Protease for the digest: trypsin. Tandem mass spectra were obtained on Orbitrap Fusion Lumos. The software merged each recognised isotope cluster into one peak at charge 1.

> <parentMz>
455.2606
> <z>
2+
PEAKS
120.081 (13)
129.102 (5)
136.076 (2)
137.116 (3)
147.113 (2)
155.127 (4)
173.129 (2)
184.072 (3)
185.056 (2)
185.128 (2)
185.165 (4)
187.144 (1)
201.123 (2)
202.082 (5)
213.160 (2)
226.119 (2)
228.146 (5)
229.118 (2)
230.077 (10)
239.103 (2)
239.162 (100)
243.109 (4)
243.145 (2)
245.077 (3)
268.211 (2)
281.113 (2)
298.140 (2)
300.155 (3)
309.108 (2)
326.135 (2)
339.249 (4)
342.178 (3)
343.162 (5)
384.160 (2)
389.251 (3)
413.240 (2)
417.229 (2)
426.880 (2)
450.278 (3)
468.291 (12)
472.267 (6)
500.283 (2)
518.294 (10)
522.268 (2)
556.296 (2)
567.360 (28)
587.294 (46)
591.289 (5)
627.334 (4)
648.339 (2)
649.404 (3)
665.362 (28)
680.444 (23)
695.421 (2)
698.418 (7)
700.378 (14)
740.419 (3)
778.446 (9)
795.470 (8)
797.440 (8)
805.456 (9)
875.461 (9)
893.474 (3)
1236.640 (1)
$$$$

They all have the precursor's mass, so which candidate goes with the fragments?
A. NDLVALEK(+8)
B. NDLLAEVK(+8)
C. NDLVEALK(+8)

Answer: C
Matching the b and y ions to the spectrum gives 7 for A, 6 for B and 9 for C.

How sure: firm
Peak assignments: 567.36 y5; 680.44 y6; 468.29 y4; 230.08 b2; 778.45 y7-NH3; 795.47 y7; 343.16 b3; 202.08 a2; 339.25 y3; 155.13 y1; 450.28 y4-H2O; 137.12 y1-H2O; 300.16 int. VEA; 268.21 y2; 413.24 int. LVEA; 326.14 b3-NH3